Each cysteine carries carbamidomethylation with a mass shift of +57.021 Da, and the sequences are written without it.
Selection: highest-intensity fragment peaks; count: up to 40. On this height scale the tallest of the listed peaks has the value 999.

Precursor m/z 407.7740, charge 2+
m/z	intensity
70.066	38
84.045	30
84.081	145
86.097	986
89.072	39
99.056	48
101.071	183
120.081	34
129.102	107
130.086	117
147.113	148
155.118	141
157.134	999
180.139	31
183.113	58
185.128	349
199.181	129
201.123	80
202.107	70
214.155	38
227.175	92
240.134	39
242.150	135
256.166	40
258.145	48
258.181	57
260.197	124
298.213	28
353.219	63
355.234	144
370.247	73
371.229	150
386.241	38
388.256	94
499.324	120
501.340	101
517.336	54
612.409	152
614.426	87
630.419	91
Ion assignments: {"147.113": "y(1)", "260.197": "y(2)", "517.336": "y(4)", "630.419": "y(5)", "185.128": "b(2)", "298.213": "b(3)", "129.102": "y(1)-H2O", "130.086": "y(1)-NH3", "499.324": "y(4)-H2O", "612.409": "y(5)-H2O", "157.134": "a(2)", "240.134": "internal-EK-H2O", "258.145": "internal-EK", "353.219": "internal-LEK-H2O", "371.229": "internal-LEK", "84.045": "immonium E-H2O", "84.081": "immonium K-NH3", "86.097": "immonium L/I"}
Interpretation: LALEKLK - 45% or TVLLLQK - 10% or IALKIEK - 5%
Another sequence also explains some of the peaks.
Measured neutral mass: 813.533 Da

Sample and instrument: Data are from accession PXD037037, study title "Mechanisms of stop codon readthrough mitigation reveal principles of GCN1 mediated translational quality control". Organisms in this study: Caenorhabditis elegans and Homo sapiens. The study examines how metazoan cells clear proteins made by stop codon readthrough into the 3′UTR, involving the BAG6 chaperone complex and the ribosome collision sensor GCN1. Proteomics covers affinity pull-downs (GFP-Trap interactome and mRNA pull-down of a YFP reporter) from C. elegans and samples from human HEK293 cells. enzyme=trypsin. MS/MS on Q Exactive HF, fragmentation by HCD.